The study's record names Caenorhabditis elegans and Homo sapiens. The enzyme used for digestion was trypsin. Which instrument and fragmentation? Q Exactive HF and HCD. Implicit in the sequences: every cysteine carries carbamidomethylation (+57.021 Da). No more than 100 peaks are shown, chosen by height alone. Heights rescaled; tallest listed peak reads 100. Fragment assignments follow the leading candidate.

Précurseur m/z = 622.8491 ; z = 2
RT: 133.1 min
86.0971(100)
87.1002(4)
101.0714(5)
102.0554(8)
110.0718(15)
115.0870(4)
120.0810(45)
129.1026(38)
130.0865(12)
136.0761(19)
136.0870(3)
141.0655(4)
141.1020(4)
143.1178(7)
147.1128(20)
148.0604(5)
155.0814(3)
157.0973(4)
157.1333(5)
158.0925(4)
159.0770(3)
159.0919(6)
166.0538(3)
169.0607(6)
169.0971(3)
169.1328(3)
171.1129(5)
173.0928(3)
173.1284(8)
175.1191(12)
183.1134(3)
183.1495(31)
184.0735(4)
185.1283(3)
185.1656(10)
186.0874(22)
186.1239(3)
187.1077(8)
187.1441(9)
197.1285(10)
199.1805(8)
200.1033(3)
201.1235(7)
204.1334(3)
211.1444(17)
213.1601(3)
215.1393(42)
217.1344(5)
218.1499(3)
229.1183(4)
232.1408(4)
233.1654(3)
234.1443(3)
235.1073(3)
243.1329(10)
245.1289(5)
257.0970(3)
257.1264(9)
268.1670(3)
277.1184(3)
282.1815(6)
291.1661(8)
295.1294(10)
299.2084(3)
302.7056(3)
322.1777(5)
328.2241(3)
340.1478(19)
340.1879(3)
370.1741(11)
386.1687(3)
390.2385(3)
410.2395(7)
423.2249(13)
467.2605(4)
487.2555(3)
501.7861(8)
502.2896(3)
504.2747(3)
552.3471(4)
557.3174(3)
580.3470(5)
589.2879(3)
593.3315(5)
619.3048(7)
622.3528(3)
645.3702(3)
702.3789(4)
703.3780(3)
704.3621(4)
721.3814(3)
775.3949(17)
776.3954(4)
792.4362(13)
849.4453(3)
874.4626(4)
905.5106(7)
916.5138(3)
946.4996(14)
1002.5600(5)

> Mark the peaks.
- y1, 148.0604
- y2, 295.1294
- y3, 423.2249
- y5, 593.3315
- y6, 721.3814
- y7, 792.4362
- y8, 905.5106
- y9, 1002.5600
- y9²⁺, 501.7861
- b2, 243.1329
- b3, 340.1879
- y2-H2O, 277.1184
- y6-NH3, 704.3621
- y7-NH3, 775.3949
- b3-H2O, 322.1777
- a1, 102.0554
- a2, 215.1393
- AQG internal, 257.1264
- PLA internal, 282.1815
- GIK internal, 299.2084
- PLAQ internal, 410.2395
- PLAQG internal, 467.2605
- PLAQGI internal, 580.3470
- immonium L/I, 86.0971
- immonium Q, 101.0714
- immonium F, 120.0810
- immonium L/I M+1, 87.1002
- y9²⁺ M+1, 502.2896
- y7-NH3 M+1, 776.3954

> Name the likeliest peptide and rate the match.
ELPLAQGIKFE
Estimated probability: 99%